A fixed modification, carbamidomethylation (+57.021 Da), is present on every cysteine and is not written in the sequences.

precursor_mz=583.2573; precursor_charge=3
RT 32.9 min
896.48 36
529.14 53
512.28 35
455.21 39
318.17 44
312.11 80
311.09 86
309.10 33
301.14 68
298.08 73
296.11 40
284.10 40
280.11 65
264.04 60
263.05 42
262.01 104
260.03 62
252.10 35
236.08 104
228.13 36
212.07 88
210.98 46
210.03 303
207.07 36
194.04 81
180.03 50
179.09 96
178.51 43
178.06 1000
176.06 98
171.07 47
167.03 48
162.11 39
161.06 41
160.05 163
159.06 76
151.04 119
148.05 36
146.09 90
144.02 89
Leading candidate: no confident match

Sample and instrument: The peptides come from proteins digested with trypsin. Fragmented using HCD. Fragment tolerance: 0.5 m/z.